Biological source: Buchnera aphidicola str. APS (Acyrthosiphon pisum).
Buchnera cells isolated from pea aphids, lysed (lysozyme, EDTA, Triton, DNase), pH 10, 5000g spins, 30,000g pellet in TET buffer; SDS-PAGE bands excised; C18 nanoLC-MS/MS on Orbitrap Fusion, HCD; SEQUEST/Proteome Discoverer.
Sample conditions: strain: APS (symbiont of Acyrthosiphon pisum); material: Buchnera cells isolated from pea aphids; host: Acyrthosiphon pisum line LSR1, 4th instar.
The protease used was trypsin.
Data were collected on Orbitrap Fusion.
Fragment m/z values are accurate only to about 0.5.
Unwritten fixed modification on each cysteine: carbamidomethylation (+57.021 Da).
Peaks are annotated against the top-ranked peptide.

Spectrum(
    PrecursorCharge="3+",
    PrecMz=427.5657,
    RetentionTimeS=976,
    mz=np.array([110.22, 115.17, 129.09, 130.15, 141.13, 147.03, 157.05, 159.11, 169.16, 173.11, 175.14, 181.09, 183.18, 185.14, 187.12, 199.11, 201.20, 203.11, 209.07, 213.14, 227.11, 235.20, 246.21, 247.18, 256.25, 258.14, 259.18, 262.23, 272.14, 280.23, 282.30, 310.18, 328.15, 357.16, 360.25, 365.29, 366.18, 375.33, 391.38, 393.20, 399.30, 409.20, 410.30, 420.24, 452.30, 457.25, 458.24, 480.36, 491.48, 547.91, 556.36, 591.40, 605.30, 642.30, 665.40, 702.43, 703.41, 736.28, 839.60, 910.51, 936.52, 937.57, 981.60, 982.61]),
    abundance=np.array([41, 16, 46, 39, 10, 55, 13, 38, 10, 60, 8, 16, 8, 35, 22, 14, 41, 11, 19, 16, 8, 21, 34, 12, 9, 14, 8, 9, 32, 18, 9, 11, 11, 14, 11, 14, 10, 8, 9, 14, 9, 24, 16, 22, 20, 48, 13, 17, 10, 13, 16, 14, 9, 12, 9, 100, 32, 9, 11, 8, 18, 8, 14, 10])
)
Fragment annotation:
- y1, 147.03
- y2, 246.21
- y3, 375.33
- y5, 605.30
- y6, 702.43
- y7, 839.60
- y7²⁺, 420.24
- y8, 910.51
- y9, 981.60
- y9²⁺, 491.48
- y9³⁺, 328.15
- y10²⁺, 547.91
- y11²⁺, 591.40
- b2, 187.12
- y1-H2O, 129.09
- y3-H2O, 357.16
- b2-H2O, 169.16
- a2, 159.11
- a3, 272.14
- H immonium, 110.22
- y6 iso1, 703.41
- y9 iso1, 982.61
Putative peptide: VSLAAHPTEEVK
Probability correct: 99%
Molecular formula: C56H93N15O19
Calculated monoisotopic mass: 1279.6772 Da
Matched intensity: 44%
Cleavages seen: 10 of 11
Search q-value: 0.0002
From protein: 4-hydroxy-3-methylbut-2-en-1-yl diphosphate synthase (flavodoxin) (ispG, P57374)
Protein positions: 239-250